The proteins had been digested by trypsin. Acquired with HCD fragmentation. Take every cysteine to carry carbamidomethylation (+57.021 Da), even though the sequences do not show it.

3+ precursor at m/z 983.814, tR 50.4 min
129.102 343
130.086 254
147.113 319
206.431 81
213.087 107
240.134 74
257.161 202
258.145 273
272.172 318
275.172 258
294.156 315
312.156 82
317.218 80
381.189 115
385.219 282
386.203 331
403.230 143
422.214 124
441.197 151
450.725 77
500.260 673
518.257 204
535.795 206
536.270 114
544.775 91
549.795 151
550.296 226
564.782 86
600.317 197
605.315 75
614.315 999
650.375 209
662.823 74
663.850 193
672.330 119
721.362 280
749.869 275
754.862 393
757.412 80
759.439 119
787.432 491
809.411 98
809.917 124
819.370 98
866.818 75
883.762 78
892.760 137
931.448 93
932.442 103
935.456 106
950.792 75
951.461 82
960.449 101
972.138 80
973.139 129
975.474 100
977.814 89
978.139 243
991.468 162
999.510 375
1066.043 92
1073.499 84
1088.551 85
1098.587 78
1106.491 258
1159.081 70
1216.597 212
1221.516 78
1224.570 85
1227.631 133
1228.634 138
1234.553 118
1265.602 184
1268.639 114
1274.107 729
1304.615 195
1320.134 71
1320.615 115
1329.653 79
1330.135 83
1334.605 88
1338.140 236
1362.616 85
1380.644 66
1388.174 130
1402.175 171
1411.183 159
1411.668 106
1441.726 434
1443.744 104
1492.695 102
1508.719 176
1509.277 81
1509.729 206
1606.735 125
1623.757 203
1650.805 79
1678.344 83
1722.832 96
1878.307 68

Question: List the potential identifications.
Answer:
  VGHSIRHPDVEVDGFSELRWDDQQK, near certain

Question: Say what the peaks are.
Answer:
* 147.113 = y(1)
* 275.172 = y(2)
* 403.230 = y(3)
* 518.257 = y(4)
* 819.370 = y(6)
* 975.474 = y(7)
* 1088.551 = y(8)
* 544.775 = y(8)^2+
* 1304.615 = y(10)
* 1508.719 = y(12)
* 754.862 = y(12)^2+
* 1623.757 = y(13)
* 1722.832 = y(14)
* 950.792 = y(24)^3+
* 294.156 = b(3)
* 381.189 = b(4)
* 650.375 = b(6)
* 787.432 = b(7)
* 999.510 = b(9)
* 500.260 = b(9)^2+
* 1098.587 = b(10)
* 549.795 = b(10)^2+
* 1227.631 = b(11)
* 614.315 = b(11)^2+
* 663.850 = b(12)^2+
* 1441.726 = b(13)
* 721.362 = b(13)^2+
* 749.869 = b(14)^2+
* 931.448 = b(17)^2+
* 1066.043 = b(19)^2+
* 1159.081 = b(20)^2+
* 1216.597 = b(21)^2+
* 1274.107 = b(22)^2+
* 1338.140 = b(23)^2+
* 1402.175 = b(24)^2+
* 130.086 = y(1)-NH3
* 257.161 = y(2)-H2O
* 258.145 = y(2)-NH3
* 386.203 = y(3)-NH3
* 536.270 = y(8)-NH3^2+
* 1606.735 = y(13)-NH3
* 1073.499 = y(18)-NH3^2+
* 1320.134 = y(22)-NH3^2+
* 1388.174 = y(23)-H2O^2+
* 385.219 = b(7)-H2O^2+
* 605.315 = b(11)-H2O^2+
* 1265.602 = b(22)-NH3^2+
* 129.102 = a(2)
* 759.439 = a(7)
* 977.814 = p-H2O^3+
* 978.139 = p-NH3^3+
* 213.087 = int. PD
* 312.156 = int. PDV
* 441.197 = int. PDVE
* 1228.634 = b(11) M+1
* 1509.729 = y(12) M+1